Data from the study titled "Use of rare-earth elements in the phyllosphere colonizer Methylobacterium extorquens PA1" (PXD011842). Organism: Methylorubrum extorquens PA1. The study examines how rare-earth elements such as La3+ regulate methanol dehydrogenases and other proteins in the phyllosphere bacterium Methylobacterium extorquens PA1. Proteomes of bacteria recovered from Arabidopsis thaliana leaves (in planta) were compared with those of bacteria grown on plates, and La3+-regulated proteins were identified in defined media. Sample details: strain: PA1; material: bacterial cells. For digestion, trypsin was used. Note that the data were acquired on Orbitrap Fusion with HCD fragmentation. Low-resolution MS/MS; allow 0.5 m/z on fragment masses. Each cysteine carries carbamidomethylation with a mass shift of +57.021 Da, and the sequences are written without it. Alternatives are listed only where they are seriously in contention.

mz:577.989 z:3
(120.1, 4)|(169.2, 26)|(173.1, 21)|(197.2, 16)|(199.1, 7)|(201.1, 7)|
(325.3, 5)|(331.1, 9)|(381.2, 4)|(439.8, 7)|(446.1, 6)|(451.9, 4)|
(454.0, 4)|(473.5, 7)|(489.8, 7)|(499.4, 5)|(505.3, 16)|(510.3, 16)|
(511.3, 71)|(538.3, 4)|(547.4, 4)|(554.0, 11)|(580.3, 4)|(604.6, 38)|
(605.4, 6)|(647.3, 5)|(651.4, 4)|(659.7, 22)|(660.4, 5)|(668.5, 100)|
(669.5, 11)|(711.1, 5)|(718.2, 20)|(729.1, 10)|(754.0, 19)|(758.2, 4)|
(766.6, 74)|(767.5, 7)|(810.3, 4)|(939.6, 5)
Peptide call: TVPVQTSPARPSAAPPR
P(correct): 99%
Mods: none | Monoisotopic mass: 1730.9428 Da | Matched intensity: 65% | Backbone bonds with an ion: 7 of 16 | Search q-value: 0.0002
Peak identities: 173.1 = a2; 201.1 = b2; 446.1 = y13+++; 510.3 = y10++ or b10-H2O++; 511.3 = y5; 554.0 = y11++; 580.3 = y6-H2O; 604.6 = y12++; 659.7 = y13-H2O++ or y13-NH3++; 668.5 = y13++; 718.2 = y14++; 766.6 = y15++; 810.3 = b8